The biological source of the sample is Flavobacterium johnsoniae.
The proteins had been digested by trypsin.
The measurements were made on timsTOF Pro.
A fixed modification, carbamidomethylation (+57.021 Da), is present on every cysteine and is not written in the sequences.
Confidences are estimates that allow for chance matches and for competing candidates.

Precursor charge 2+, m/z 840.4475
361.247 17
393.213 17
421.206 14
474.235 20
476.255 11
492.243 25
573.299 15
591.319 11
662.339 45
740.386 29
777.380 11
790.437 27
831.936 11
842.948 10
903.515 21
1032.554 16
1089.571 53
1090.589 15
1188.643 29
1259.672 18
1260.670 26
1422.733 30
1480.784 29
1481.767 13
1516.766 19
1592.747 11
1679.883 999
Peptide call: SLGYAVGEIKGEDLTK [0.50]; or SLGYAVGELKGEDLTK [0.50]
Precursor neutral mass: 1678.880 Da
Fragment assignments (best match):
361.247 17 y3
393.213 17 a4
421.206 14 b4
474.235 20 b5-H2O
476.255 11 unknown
492.243 25 b5
573.299 15 b6-H2O
591.319 11 b6
662.339 45 y6
740.386 29 y14(2+)
777.380 11 b8
790.437 27 y7
831.936 11 precursor-NH3(2+)
842.948 10 unknown
903.515 21 y8
1032.554 16 y9
1089.571 53 y10
1090.589 15 unknown
1188.643 29 y11
1259.672 18 y12
1260.670 26 y12 M+1
1422.733 30 y13
1480.784 29 unknown
1481.767 13 unknown
1516.766 19 b15-NH3
1592.747 11 unknown
1679.883 999 precursor